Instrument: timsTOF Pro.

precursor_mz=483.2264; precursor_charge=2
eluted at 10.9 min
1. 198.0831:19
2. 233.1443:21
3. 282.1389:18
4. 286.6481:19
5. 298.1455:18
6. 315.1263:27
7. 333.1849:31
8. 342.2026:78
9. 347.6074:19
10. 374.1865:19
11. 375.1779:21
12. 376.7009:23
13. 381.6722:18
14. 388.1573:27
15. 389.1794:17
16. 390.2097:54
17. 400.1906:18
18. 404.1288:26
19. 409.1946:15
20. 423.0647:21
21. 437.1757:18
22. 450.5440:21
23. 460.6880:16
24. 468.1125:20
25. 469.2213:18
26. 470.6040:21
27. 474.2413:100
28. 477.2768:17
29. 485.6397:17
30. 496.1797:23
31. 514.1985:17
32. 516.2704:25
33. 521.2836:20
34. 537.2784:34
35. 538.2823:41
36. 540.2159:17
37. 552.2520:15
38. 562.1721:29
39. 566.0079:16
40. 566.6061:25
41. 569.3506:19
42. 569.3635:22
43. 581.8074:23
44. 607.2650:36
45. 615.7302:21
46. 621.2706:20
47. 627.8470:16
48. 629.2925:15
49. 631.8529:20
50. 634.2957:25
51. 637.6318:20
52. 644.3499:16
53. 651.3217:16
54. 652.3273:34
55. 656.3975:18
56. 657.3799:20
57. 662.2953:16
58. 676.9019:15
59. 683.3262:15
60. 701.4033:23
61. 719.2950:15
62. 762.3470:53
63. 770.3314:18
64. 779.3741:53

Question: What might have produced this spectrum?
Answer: GEQNFGTGR (confidence 0.99)

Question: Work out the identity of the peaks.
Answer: 390.2097 = y4; 779.3741 = y7; 762.3470 = y7-17; 537.2784 = y5; 333.1849 = y3; 315.1263 = b3; 634.2957 = y6-17; 651.3217 = y6

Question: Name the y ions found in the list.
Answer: y3, y4, y5, y6 and y7.

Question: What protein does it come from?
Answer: Seed biotin-containing protein SBP65 (LOC101504303, A0A1S2XET4, Cicer arietinum), residues 168 to 176.

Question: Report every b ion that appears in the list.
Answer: b3.